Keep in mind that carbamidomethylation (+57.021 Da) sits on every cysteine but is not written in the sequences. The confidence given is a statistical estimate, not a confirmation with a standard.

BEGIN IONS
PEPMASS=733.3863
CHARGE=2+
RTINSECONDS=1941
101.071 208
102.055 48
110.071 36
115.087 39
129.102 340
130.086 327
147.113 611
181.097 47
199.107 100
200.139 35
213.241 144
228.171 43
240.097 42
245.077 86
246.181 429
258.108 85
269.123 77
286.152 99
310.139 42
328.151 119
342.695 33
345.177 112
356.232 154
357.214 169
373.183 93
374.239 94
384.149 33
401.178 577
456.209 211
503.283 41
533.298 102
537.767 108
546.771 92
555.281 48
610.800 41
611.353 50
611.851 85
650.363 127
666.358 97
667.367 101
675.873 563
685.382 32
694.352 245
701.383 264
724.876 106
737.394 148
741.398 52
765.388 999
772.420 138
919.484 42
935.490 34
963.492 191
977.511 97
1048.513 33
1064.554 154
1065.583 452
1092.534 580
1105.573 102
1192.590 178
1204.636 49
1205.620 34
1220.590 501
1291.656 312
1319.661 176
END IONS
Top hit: DERPPVAPTEQVK
How sure: 99%
Mods: none
Cleavages seen: 9 of 12
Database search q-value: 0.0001
Protein: Uncharacterized protein (DPMN_108715, A0A9D4K9F4)
Residues: 409-421
Species: Dreissena polymorpha
Marked peaks: 765.388 -> b7; 147.113 -> y1; 1092.534 -> b10; 401.178 -> b3; 675.873 -> y12^2; 1220.590 -> b11; 246.181 -> y2; 129.102 -> y1-18; 130.086 -> y1-17; 1291.656 -> a12; 701.383 -> y6; 694.352 -> b6; 456.209 -> PTEQ internal; 101.071 -> immonium Q; 963.492 -> b9; 1192.590 -> a11; 1319.661 -> b12; 357.214 -> y3-17; 356.232 -> y3-18; 737.394 -> a7; 772.420 -> y7; 328.151 -> PTE internal; 537.767 -> b10-18^2; 724.876 -> precursor-17^2; 533.298 -> y10^2; 199.107 -> PT internal; 286.152 -> ER internal; 666.358 -> a6; 374.239 -> y3; 373.183 -> a3; 546.771 -> b10^2; 245.077 -> b2; 258.108 -> EQ internal; 611.353 -> y11^2; 102.055 -> immonium E; 555.281 -> PTEQV internal; 181.097 -> PT-18 internal; 228.171 -> y2-18; 240.097 -> EQ-18 internal; 310.139 -> PTE-18 internal; 610.800 -> b11^2; 503.283 -> y4; 935.490 -> a9; 384.149 -> b3-17

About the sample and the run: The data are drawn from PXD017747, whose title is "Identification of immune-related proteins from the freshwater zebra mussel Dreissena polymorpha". The sample was taken from Dreissena polymorpha. Peptides were produced with trypsin as the protease. Acquisition was done on Q Exactive HF.